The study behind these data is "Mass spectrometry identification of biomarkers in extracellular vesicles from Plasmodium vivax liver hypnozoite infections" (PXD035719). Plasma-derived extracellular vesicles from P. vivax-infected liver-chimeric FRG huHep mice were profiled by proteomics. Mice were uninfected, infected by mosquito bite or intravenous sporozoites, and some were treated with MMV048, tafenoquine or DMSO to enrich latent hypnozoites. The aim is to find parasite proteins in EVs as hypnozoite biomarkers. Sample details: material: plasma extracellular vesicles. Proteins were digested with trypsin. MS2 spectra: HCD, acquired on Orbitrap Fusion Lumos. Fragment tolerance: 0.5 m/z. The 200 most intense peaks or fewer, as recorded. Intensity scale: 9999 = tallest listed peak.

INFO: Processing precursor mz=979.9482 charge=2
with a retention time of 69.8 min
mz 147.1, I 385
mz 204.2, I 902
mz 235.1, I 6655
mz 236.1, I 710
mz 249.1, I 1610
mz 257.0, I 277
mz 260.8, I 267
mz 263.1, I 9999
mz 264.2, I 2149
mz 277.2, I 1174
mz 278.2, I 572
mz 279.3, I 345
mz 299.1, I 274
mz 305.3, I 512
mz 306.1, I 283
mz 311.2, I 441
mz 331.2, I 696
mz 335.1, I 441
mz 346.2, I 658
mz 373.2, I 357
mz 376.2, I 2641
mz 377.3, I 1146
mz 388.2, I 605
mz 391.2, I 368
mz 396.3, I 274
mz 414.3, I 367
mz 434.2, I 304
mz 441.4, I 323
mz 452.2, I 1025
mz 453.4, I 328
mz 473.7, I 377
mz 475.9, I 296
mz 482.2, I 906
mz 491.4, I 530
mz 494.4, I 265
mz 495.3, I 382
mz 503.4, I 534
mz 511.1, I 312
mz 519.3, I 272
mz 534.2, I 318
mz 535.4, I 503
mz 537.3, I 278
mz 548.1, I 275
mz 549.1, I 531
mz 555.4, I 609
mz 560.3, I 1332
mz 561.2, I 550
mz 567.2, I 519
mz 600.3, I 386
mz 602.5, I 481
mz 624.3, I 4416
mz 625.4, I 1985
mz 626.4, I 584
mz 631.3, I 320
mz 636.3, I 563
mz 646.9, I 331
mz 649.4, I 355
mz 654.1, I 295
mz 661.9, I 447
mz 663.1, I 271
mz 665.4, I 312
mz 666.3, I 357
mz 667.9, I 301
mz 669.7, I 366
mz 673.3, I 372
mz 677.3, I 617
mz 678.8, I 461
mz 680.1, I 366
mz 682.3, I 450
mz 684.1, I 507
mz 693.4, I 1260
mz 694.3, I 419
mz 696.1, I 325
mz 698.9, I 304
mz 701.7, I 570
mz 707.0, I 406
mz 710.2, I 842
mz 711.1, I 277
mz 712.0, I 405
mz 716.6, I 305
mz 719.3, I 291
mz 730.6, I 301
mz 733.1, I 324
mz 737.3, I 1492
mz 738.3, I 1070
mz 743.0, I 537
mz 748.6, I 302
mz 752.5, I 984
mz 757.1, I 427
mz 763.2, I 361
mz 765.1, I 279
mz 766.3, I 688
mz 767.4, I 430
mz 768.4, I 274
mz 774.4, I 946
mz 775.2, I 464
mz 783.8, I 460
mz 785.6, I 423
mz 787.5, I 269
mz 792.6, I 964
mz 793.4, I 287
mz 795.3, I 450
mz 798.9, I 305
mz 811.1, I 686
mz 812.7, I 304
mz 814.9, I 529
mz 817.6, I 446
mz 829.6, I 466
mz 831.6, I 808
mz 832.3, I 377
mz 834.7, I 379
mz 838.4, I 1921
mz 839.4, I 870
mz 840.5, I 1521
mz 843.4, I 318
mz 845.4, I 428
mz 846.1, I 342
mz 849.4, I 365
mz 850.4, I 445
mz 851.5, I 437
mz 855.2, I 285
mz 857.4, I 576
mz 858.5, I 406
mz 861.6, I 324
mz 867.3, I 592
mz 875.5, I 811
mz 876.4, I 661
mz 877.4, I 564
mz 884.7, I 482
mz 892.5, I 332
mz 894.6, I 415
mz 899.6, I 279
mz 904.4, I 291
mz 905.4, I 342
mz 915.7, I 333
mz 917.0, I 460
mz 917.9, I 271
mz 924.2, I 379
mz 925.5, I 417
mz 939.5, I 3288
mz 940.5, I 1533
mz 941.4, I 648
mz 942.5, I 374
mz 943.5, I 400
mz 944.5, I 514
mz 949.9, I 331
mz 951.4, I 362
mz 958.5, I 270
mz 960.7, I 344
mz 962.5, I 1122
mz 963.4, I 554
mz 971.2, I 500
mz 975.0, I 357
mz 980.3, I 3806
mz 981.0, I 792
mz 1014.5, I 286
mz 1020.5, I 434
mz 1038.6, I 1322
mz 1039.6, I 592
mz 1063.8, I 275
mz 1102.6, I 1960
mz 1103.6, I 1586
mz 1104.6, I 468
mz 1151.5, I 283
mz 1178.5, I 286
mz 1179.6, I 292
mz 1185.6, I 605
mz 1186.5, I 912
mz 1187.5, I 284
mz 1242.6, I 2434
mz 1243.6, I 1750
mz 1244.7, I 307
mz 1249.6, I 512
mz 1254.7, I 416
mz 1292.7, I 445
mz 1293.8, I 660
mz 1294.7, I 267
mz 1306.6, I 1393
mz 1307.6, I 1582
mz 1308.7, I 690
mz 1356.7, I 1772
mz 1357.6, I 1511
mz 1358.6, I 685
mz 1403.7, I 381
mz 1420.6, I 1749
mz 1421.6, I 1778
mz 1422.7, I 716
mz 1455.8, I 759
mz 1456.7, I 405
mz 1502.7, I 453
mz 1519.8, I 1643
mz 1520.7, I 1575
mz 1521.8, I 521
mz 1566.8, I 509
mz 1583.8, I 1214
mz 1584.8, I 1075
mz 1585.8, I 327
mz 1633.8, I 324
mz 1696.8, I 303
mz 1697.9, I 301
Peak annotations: 147.1 = y1 +K | 204.2 = y2 +G | 305.3 = y3 +T | 452.2 = y4 +M[Oxidation] | 567.2 = y5 +D | 624.3 = y6 +G | 737.3 = y7 +L | 838.4 = y8 +T | 939.5 = y9 +T | 1102.6 = y10 +Y | 1249.6 = y11 +M[Oxidation] | 1306.6 = y12 +G | 1420.6 = y13 +N | 1583.8 = y14 +Y | 792.6 = y14²⁺ | 1696.8 = y15 +I | 263.1 = b2 +VY | 376.2 = b3 +I | 857.4 = b7 | 1020.5 = b8 +Y | 719.3 = y7-H2O | 636.3 = b5-NH3 | 693.4 = b6-NH3 | 235.1 = a2 | 453.4 = y4 M+1 | 694.3 = b6-NH3 M+1 | 858.5 = b7 M+1 | 940.5 = y9 M+1 | 1103.6 = y10 M+1 | 1421.6 = y13 M+1 | 1584.8 = y14 M+1 | 1697.9 = y15 M+1
Best match: VYIYNGM[Oxidation]YTTLGDM[Oxidation]TGK (0.99)
Share of listed intensity explained: 35% | Bond coverage: 15 of 16 | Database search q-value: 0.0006 | Neutral mass: 1957.882 Da